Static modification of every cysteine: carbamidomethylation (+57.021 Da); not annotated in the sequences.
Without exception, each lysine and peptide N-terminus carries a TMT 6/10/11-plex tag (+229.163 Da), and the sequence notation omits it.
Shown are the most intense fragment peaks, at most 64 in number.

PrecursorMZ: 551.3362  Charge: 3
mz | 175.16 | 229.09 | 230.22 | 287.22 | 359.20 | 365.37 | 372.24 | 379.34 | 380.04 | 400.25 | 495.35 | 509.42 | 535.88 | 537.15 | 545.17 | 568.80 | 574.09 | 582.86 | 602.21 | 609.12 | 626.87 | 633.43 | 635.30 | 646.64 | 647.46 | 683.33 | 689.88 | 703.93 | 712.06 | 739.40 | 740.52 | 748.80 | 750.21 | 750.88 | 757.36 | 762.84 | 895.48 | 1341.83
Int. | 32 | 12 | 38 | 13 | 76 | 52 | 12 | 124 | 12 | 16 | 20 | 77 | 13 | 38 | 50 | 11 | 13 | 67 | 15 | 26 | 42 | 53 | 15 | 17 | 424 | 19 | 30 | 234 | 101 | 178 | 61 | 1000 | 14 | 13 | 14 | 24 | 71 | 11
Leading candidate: GLKPYFELAR (confidence 0.99)
Mods: only the fixed ones
Formula: C73[13C]8H128N16[15N]2O18
Monoisotopic mass: 1650.9863 Da
Mass error: +0.3 ppm
Backbone bonds with an ion: 8 of 9
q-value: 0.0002
Source protein: 26S proteasome non-ATPase regulatory subunit 3 (PAPYR_5327, A0ABQ8UKQ9)
Taxon: Paratrimastix pyriformis
Measured neutral mass: 1650.987 Da
Order not fixed by the main ion series: P4-Y5
Interpreted peaks:
- b7^2, 647.46
- b8^2, 703.93
- b9^2 or b3-18, 739.40
- b3^2, 379.34
- b5^2, 509.42
- y3, 359.20
- y7, 895.48
- b6^2, 582.86
- y8^2, 626.87
- y1, 175.16
- y5, 635.30
- b1, 287.22

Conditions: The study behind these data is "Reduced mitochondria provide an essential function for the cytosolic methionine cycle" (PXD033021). The origin of the sample is Paratrimastix pyriformis. Sample details: material: cells; tmt channels: differential centrifugation subcellular fractions (LOPIT). Proteins were digested with trypsin. Spectra from Orbitrap Fusion, fragmentation method CID. MS2 resolution: low (0.5 m/z tolerance).